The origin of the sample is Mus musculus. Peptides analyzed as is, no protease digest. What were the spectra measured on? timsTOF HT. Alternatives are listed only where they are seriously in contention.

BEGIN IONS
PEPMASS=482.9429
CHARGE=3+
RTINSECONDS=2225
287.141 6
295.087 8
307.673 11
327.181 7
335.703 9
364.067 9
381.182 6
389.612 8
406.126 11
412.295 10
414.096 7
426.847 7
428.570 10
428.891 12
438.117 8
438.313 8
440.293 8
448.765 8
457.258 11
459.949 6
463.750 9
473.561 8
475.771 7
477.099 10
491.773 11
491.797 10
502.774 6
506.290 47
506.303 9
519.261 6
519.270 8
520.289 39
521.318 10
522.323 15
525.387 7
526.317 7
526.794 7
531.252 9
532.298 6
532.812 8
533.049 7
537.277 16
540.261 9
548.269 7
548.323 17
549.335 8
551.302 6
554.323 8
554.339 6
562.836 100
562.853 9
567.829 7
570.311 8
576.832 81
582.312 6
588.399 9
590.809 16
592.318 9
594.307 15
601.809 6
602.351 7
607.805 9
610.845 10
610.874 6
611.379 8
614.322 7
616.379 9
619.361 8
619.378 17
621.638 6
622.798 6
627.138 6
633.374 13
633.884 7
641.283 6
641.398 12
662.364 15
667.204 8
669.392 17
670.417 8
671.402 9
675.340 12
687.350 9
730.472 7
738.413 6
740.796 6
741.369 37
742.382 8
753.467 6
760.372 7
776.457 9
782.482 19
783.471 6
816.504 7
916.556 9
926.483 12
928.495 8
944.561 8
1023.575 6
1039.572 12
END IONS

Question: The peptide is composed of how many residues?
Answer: 13 residues.

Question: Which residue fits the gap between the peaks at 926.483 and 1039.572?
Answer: Here the gap is 113.089, a match for leucine or isoleucine (L/I) with its residue mass of 113.084.

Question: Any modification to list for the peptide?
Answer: No modification to report.

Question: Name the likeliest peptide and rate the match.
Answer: AHQSIGFKGILLY, 99%

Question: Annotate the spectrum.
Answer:
b5	537.277
b6	594.307
b7	741.369
b9	926.483
b9^2	463.750
b10	1039.572
b10^2	520.289
b11^2	576.832
b12^2	633.374
b5-H2O	519.270
b11-H2O^2	567.829
int(KGIL)	412.295

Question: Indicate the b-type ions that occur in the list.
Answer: b5, b6, b7, b9, b10, b11 and b12.

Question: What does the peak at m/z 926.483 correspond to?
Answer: It is b9 at m/z 926.483: the first 9 residues (AHQSIGFKG), charge 1+.

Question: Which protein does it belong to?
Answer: Very long-chain specific acyl-CoA dehydrogenase, mitochondrial (Acadvl, P50544), residues 181 to 193.

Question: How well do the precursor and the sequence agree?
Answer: Using the theoretical m/z of 482.9416, one obtains an error of +2.6 ppm.